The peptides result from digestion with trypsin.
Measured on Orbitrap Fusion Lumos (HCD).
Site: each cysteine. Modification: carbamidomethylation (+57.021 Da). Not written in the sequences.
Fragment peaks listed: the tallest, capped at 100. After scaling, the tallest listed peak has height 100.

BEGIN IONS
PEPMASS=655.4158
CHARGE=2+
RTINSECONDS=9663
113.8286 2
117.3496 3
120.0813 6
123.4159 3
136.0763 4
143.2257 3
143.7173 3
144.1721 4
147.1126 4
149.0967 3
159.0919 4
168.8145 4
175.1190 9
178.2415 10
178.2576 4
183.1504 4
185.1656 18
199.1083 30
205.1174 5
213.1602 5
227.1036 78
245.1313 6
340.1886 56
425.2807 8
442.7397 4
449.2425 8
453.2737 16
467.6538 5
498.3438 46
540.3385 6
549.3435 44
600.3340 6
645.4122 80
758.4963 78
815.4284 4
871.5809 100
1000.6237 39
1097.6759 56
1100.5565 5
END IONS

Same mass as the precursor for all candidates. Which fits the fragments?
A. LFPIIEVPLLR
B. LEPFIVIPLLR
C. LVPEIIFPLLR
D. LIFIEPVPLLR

It is C, LVPEIIFPLLR. The b and y ions that match come to 2 for A, 4 for B, 9 for C and 2 for D.

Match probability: 99%
Fragment annotation: 871.5809 is y7, 645.4122 is y5, 758.4963 is y6, 227.1036 is int. PE, 1097.6759 is y9, 340.1886 is int. PEI, 498.3438 is y4, 549.3435 is y9 2+, 1000.6237 is y8, 199.1083 is int. PE-CO, 185.1656 is a2, 453.2737 is int. PEII, 175.1190 is y1, 120.0813 is Imm-F, 245.1313 is int. FP, 540.3385 is y9-H2O 2+, 213.1602 is b2